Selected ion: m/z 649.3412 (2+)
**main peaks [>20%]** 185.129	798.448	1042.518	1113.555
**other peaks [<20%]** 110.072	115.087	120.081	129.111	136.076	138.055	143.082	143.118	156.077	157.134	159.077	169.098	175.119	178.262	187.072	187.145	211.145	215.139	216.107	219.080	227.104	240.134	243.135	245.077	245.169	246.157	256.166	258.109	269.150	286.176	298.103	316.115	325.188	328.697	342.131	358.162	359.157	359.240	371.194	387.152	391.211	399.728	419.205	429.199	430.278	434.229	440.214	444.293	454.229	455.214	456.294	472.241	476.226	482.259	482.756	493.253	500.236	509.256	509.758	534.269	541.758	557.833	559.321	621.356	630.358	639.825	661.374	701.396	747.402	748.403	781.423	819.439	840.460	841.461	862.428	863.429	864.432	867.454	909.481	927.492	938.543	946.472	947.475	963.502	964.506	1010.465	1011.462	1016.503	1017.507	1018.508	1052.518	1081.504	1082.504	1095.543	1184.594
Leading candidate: LAADEPAAEAIAR
ID confidence: firm, 99%
Chemical formula: C55H92N16O20 | Calculated monoisotopic mass: 1296.6674 Da | Error: +0.4 ppm | Bonds covered: 12 of 12 | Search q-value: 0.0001 | Protein: Biotin transport ATP-binding protein BioM (bioM, Q2KBP5) | Residues: 206-218 | Measured neutral mass: 1296.668 Da | Residues whose order the peaks leave open: none
What each peak is: 175.119 is y1, 246.157 is y2, 359.240 is y3, 430.278 is y4, 559.321 is y5, 630.358 is y6, 701.396 is y7, 798.448 is y8, 399.728 is y8^2, 927.492 is y9, 1042.518 is y10, 1113.555 is y11, 1184.594 is y12, 185.129 is b2, 256.166 is b3, 371.194 is b4, 500.236 is b5, 781.423 is y8-NH3, 391.211 is y8-NH3^2, 909.481 is y9-H2O, 1095.543 is y11-H2O, 157.134 is a2, 472.241 is a5, 115.087 is internal-AA-CO, 143.082 is internal-AA, 159.077 is internal-AD-CO, 169.098 is internal-PA, 187.072 is internal-AD, 227.104 is internal-EP, 240.134 is internal-PAA, 245.077 is internal-DE, 258.109 is internal-AAD, 298.103 is internal-ADE-H2O, 316.115 is internal-ADE, 342.131 is internal-DEP, 387.152 is internal-AADE, 440.214 is internal-PAAEA
Likely interfering peptide: TIAM(+15.99)DSSEGLVR/2 at m/z 647.82, with 215.139 is b2, 286.176 is b3, 444.293 is y4, 747.402 is y7, 862.428 is y8

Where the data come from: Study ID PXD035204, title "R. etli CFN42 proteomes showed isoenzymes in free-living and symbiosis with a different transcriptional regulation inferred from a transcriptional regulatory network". The sample derives from Rhizobium etli CFN 42. Experimental condition: strain: CFN42; material: free-living cells; setting: free-living culture; time: 6 h growth; medium: minimal medium with ammonium chloride and succinate. Proteins were subjected to digestion with trypsin. Acquisition details: instrument LTQ, fragmentation HCD.